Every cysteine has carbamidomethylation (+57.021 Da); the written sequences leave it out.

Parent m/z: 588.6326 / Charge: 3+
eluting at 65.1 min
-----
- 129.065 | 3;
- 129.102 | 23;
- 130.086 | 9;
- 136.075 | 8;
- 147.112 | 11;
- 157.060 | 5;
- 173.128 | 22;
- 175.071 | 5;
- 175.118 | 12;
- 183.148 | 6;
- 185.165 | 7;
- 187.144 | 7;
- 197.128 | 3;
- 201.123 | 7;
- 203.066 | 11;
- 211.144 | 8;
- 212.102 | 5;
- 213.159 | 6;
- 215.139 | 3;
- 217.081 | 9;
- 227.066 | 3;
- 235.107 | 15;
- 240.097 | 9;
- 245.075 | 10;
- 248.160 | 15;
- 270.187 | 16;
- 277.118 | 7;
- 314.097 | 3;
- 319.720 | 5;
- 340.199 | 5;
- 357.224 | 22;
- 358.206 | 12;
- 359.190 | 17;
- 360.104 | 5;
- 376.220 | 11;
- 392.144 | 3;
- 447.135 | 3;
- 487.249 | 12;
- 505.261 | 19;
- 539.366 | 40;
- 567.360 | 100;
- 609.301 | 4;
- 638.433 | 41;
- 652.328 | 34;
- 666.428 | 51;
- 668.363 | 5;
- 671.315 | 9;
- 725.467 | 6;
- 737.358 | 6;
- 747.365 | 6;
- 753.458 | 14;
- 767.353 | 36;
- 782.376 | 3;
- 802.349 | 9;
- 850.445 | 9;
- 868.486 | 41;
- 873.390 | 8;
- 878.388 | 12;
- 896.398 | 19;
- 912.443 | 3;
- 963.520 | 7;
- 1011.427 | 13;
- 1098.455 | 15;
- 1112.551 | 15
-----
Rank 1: TVRPLVSDEDFEQTK
Posterior probability: 99%
Modifications: none
Explained intensity: 81%
Cleavages seen: 12 of 14
Species: Mytilus edulis
Marked peaks: 567.360 -> b5+; 666.428 -> b6+; 638.433 -> a6+; 868.486 -> b8+; 539.366 -> a5+; 767.353 -> y6+; 652.328 -> y5+; 129.102 -> y1-H2O+; 173.128 -> a2+; 357.224 -> b3+; 505.261 -> y4+; 896.398 -> y7+; 359.190 -> y3-NH3+; 1098.455 -> y9+; 1112.551 -> b10+; 248.160 -> y2+; 753.458 -> b7+; 1011.427 -> y8+; 487.249 -> y4-H2O+; 878.388 -> y7-H2O+; 358.206 -> y3-H2O+; 203.066 -> int. SD; 376.220 -> y3+; 147.112 -> y1+; 245.075 -> int. DE; 217.081 -> int. DE-CO; 130.086 -> y1-NH3+; 211.144 -> int. PL; 201.123 -> b2+; 277.118 -> int. FE; 185.165 -> int. LV-CO; 213.159 -> int. LV; 183.148 -> int. PL-CO; 725.467 -> a7+; 175.071 -> int. SD-CO; 360.104 -> int. DED; 340.199 -> b3-NH3+; 447.135 -> int. SDED; 392.144 -> int. EDF; 227.066 -> int. DE-H2O

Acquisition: The sample material stems from Mytilus edulis. Sample conditions: material: digestive gland mitochondria; extract: phosphoprotein enrichment; treatment: hypoxia-reoxygenation (10 min anoxia, 15 min reoxygenation). Digestion enzyme: trypsin. Spectrometer: Q Exactive.